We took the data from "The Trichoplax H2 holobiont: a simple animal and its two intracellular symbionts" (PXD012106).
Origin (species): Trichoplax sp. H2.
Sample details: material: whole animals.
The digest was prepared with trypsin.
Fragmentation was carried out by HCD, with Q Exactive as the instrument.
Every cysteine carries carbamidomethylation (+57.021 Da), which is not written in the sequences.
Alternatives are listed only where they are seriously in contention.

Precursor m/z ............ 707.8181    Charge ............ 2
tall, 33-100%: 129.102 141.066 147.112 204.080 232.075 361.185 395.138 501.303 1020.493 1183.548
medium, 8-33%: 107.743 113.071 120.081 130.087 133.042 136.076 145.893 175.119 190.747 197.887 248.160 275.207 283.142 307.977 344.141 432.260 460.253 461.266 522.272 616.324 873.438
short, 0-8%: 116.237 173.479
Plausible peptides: {"CAYFEQDPEKK": "secure"}
PTMs: only the fixed ones
Chemical formula: C62H91N15O21S
Intensity explained: 69%
Bond coverage: 7 of 10
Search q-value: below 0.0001
Observed mass: 1413.622 Da
Fragment matches: imm. F at 120.081, y1-H2O at 129.102, y1-NH3 at 130.087, a1 at 133.042, imm. Y at 136.076, y1 at 147.112, a2 at 204.080, b2 at 232.075, y2 at 275.207, b3 at 395.138, y4 at 501.303, y5 at 616.324, y7 at 873.438, y8 at 1020.493, y9 at 1183.548